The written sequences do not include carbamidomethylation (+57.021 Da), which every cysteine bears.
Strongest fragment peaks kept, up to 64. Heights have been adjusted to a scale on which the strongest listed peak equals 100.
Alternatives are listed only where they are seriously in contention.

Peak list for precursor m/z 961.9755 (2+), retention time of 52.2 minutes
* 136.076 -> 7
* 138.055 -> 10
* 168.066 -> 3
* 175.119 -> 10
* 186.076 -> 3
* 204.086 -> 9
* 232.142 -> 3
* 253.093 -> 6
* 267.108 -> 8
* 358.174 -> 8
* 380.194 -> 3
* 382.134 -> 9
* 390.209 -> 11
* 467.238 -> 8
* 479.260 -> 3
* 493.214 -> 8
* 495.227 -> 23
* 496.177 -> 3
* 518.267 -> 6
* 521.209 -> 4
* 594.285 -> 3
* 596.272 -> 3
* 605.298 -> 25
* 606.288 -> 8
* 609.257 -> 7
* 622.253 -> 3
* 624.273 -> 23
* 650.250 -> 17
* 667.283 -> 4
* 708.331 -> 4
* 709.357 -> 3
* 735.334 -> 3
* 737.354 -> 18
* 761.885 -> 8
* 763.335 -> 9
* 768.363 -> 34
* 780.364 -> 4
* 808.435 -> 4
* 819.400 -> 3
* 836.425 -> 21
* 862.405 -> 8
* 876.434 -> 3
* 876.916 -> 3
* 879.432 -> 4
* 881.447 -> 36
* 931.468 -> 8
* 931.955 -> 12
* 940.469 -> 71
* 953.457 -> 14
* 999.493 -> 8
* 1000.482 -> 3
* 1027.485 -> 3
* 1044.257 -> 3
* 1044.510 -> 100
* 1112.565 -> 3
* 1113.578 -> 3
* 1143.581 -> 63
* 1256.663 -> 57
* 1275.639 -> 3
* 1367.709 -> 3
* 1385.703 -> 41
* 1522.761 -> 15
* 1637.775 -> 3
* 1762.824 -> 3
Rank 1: K(+43.01)NDHELVYLYSQGTGR
Confidence in the match: fair
Competing matches: (+43.01)-KNDHELVYLYSQGTGR - speculative
The site of the modification is ambiguous.
Protein's organism: Dreissena polymorpha | Neutral mass: 1921.936 Da
Identified fragments, taking the likeliest candidate: immonium Y (136.076); y1 (175.119); y2 (232.142); DH internal (253.093); HE internal (267.108); HEL internal (380.194); DHE internal (382.134); y4 (390.209); HELV internal (479.260); NDHE internal (496.177); y5 (518.267); b4-NH3 (521.209); y6 (605.298); b5-NH3 (650.250); b5 (667.283); y13^2 (761.885); b6-NH3 (763.335); y7 (768.363); b6 (780.364); y14^2 (819.400); b7-NH3 (862.405); b7 (879.432); y8 (881.447); precursor-NH3^2 (953.457); y9-NH3 (1027.485); y9 (1044.510); y10 (1143.581); y11 (1256.663); y12 (1385.703); y13 (1522.761); y14 (1637.775)

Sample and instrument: Sample species: Dreissena polymorpha. Digestion: trypsin. Recorded on Q Exactive HF.